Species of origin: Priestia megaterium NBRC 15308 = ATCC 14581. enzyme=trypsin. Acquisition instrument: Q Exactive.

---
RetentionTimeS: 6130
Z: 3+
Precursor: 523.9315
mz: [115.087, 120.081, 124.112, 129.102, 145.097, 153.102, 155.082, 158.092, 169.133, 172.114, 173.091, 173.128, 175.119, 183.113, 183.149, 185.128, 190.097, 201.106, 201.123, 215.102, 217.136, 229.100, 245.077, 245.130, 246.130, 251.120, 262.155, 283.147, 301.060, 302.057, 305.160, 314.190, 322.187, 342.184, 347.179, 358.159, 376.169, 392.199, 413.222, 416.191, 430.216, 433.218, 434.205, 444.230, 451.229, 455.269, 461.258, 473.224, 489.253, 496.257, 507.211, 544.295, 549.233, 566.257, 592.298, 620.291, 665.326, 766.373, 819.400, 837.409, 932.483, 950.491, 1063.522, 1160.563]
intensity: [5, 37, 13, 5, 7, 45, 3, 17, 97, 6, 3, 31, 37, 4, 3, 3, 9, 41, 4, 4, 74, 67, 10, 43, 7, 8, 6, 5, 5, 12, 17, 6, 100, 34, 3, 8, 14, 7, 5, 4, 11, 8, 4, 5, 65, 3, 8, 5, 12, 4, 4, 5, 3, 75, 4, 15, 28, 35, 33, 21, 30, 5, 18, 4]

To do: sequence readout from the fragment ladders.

The 3+ precursor ion, m/z 523.9315, has neutral mass 1568.773 Da.

Reading the y ions from the C-terminus, with water plus a proton (19.018) as the start:
y1 175.119: +156.101 = R
y2 322.187: +147.068 = F
y3 451.229: +129.042 = E
y4 566.257: +115.028 = D
y5 665.326: +99.069 = V
y6 766.373: +101.047 = T
y7 837.409: +71.036 = A
y8 950.491: +113.082 = L/I
Taking the last y ion from MH+ leaves 619.29 = a gap that this step does not resolve

b ladder from the N-terminus, baseline proton = 1.007:
b2 245.130: +244.123 = a mass that would fit F + P, or L/I + M
b3 392.199: +147.069 = F
b4 489.253: +97.054 = P
b5 620.291: +131.038 = M

The steps fix <gap 244.123>FPMLATVDEFR, where a mass stands for residues that they leave open. Each L may be isoleucine.

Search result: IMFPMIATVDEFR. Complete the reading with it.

- IM: calculated 244.125, observed 244.123
Calculated mass 1568.773 Da; observed 1568.773 Da.

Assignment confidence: 0.99
Assigned peaks: [(175.119, "y1"), (322.187, "y2"), (451.229, "y3"), (566.257, "y4"), (665.326, "y5"), (766.373, "y6"), (837.409, "y7"), (950.491, "y8"), (245.130, "b2"), (392.199, "b3"), (489.253, "b4"), (620.291, "b5"), (158.092, "y1-NH3"), (305.160, "y2-NH3"), (433.218, "y3-H2O"), (434.205, "y3-NH3"), (549.233, "y4-NH3"), (819.400, "y7-H2O"), (932.483, "y8-H2O"), (1063.522, "y9-H2O"), (217.136, "a2"), (461.258, "a4"), (592.298, "a5"), (145.097, "internal AT-CO"), (155.082, "internal AT-H2O"), (173.091, "internal AT"), (173.128, "internal TV-CO"), (183.113, "internal TV-H2O"), (185.128, "internal IA"), (201.106, "internal PM-CO"), (201.123, "internal TV"), (215.102, "internal VD"), (229.100, "internal PM"), (245.077, "internal DE"), (342.184, "internal PMI"), (376.169, "internal MFP"), (413.222, "internal PMIA"), (507.211, "internal MFPM"), (120.081, "immonium F")]